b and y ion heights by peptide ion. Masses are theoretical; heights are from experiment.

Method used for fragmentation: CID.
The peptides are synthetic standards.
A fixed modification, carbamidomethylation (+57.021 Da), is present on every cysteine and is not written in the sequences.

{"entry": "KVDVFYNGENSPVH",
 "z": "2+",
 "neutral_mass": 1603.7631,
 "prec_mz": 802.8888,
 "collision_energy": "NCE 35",
 "mz": [228.17, 255.15, 343.20, 352.20, 370.17, 427.19, 439.23, 442.27, 462.23, 508.73, 553.27, 582.26, 589.33, 627.29, 631.79, 675.82, 682.32, 689.31, 725.35, 739.34, 752.40, 853.38, 866.44, 923.46, 1016.44, 1052.50, 1163.51, 1166.55, 1253.58, 1262.58, 1350.63, 1377.61, 1449.70, 1476.68],
 "rel_int": [7, 20, 135, 227, 4, 9, 116, 150, 11, 4, 196, 14, 220, 44, 15, 19, 74, 14, 49, 554, 276, 598, 132, 38, 957, 177, 999, 162, 330, 337, 23, 422, 784, 178],
 "ann": ["b2", "y2", "b3", "y3", "y7²⁺", "y8²⁺", "y4", "b4", "b8²⁺", "y9²⁺", "y5", "y10²⁺", "b5", "b11²⁺", "y11²⁺", "b12²⁺", "y6", "y12²⁺", "b13²⁺", "y7", "b6", "y8", "b7", "b8", "y9", "b9", "y10", "b10", "b11", "y11", "b12", "y12", "b13", "y13"]}

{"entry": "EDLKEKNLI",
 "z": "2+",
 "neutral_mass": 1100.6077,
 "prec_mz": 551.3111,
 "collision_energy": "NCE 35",
 "mz": [244.17, 245.08, 245.19, 308.15, 358.16, 359.23, 372.73, 429.22, 429.28, 485.76, 486.26, 486.79, 487.32, 615.30, 616.37, 743.39, 744.46, 857.44, 857.55, 970.52, 972.57],
 "rel_int": [4, 119, 119, 2, 27, 21, 57, 999, 999, 300, 153, 153, 129, 45, 215, 62, 158, 120, 120, 31, 7],
 "ann": ["y4²⁺", "b2", "y2", "b5²⁺", "b3", "y3", "y6²⁺", "b7²⁺", "y7²⁺", "b8²⁺", "b4", "y8²⁺", "y4", "b5", "y5", "b6", "y6", "b7", "y7", "b8", "y8"]}

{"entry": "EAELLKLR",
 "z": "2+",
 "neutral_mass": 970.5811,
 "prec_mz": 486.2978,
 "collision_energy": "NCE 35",
 "mz": [175.12, 201.09, 265.19, 288.20, 321.74, 330.13, 342.70, 386.26, 399.24, 416.30, 421.78, 443.21, 529.38, 556.30, 642.47, 684.39, 771.51, 797.48, 842.55],
 "rel_int": [185, 86, 12, 485, 288, 274, 9, 552, 68, 999, 810, 138, 996, 169, 680, 34, 387, 152, 37],
 "ann": ["y1", "b2", "y4²⁺", "y2", "y5²⁺", "b3", "b6²⁺", "y6²⁺", "b7²⁺", "y3", "y7²⁺", "b4", "y4", "b5", "y5", "b6", "y6", "b7", "y7"]}